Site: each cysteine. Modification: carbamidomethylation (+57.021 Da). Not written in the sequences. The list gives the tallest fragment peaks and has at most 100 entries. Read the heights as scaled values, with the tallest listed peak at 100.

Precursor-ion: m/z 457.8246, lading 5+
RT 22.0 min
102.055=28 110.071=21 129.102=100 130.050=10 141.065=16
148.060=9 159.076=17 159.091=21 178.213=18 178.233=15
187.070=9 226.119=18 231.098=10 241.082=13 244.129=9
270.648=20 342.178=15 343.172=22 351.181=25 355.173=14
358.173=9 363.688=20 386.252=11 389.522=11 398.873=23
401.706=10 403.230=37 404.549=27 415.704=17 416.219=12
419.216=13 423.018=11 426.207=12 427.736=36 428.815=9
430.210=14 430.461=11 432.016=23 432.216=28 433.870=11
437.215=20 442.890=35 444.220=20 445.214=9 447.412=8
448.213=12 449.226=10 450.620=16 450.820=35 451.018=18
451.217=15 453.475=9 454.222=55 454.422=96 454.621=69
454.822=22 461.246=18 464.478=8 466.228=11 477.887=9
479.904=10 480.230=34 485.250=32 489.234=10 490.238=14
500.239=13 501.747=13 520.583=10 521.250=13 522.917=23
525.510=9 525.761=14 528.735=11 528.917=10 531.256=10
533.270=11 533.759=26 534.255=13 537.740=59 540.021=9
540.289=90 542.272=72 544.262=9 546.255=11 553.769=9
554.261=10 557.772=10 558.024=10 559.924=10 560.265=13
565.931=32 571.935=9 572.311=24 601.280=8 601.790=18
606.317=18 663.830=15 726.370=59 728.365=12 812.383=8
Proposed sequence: GERTKEEEDKNDKWHRVE
Reliability: very high, 99%
Close rivals: none
Elemental formula: C95H149N31O35 | Monoisotopic mass: 2284.0832 Da | Precursor error: +1.5 ppm | Intensity explained: 60% | Bond coverage: 15 of 17 | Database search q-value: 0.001 | Protein match: SHSP domain-containing protein (LOC123442570, A0A8I6WYH3) | Residues: 82-99 | Neutral mass: 2284.087 Da | Order not shown by the fragments: G1-E2, R16-V17
Explained peaks: 102.06 (imm(E)), 110.07 (imm(H)), 130.05 (y1-H2O), 148.06 (y1), 159.08 (a2), 159.09 (imm(W)), 187.07 (b2), 244.13 (int DK), 270.65 (y4²⁺), 342.18 (b6-H2O²⁺), 343.17 (b3), 351.18 (b6²⁺), 355.17 (y5-NH3²⁺), 358.17 (int DKN), 363.69 (y5²⁺), 386.25 (int RTK), 403.23 (y3), 404.55 (y9³⁺), 415.70 (b7²⁺), 426.21 (b4-H2O), 427.74 (y6²⁺), 430.21 (int DKW), 442.89 (y10³⁺), 444.22 (b4), 454.22 (prec-H2O⁵⁺), 454.42 (prec-NH3⁵⁺), 454.62 (prec-NH3⁵⁺+i), 454.82 (prec-NH3⁵⁺+2i), 477.89 (b12³⁺), 480.23 (b8²⁺), 485.25 (y7²⁺), 520.58 (b13³⁺), 528.74 (b9-H2O²⁺), 528.92 (y12³⁺), 533.27 (y8-H2O²⁺), 533.76 (y8-NH3²⁺), 537.74 (b9²⁺), 540.29 (y4), 542.27 (y8²⁺), 571.94 (y13³⁺), 572.31 (b5), 601.79 (b10²⁺), 606.32 (y9²⁺), 663.83 (y10²⁺), 726.37 (y5), 812.38 (b7-H2O)

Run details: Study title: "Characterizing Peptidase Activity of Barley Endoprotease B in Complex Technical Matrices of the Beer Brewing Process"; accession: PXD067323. The study covers Hordeum vulgare subsp. vulgare and Komagataella phaffii. The study characterises the cleavage specificity of recombinant barley endoprotease B, secreted by Komagataella phaffii, in four brewing matrices (raw barley, malt, wort and beer). Matrix extracts were incubated in triplicate with the enzyme or with water as a reference. Released peptides were analysed by peptidomics to derive cleavage motifs and gluten peptide hydrolysis. Protease treatment was omitted before the peptides were measured. Measured on Orbitrap Fusion Lumos (HCD).